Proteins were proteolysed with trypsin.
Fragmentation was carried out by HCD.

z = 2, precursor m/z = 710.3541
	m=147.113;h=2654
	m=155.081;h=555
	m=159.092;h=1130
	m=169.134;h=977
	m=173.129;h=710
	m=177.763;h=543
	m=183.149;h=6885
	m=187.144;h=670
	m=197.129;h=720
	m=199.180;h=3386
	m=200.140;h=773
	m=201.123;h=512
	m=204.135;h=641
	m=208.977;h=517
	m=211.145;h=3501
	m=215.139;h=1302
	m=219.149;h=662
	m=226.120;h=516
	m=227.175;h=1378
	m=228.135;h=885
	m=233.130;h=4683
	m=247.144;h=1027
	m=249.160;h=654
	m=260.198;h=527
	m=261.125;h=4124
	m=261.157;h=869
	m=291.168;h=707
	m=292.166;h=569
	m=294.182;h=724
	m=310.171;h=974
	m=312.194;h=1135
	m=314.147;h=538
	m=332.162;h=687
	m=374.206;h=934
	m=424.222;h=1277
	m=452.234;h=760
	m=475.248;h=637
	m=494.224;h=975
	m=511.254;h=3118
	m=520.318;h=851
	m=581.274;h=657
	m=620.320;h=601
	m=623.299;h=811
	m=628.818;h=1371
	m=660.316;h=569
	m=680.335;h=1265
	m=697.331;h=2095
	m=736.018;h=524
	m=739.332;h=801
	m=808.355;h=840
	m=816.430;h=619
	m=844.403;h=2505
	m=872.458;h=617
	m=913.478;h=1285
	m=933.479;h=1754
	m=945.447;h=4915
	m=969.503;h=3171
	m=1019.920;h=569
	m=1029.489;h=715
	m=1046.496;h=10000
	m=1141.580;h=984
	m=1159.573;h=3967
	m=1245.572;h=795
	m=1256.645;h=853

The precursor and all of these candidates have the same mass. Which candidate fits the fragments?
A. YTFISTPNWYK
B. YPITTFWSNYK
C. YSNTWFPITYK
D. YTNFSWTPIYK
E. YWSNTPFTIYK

Answer: B (YPITTFWSNYK).

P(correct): 99%
Annotation:
- y1, 147.113
- immonium W, 159.092
- int PI-CO, 183.149
- int IT-CO, 187.144
- int IT-H2O, 197.129
- int PI, 211.145
- int IT, 215.139
- a2, 233.130
- b2, 261.125
- y2-H2O, 292.166
- int PIT-H2O, 294.182
- y2, 310.171
- int PIT, 312.194
- b3, 374.206
- y3, 424.222
- b4, 475.248
- y4-NH3, 494.224
- y4, 511.254
- y10^2, 628.818
- y5, 697.331
- y6, 844.403
- y7, 945.447
- y8, 1046.496
- y9-H2O, 1141.580
- y9, 1159.573
- y10, 1256.645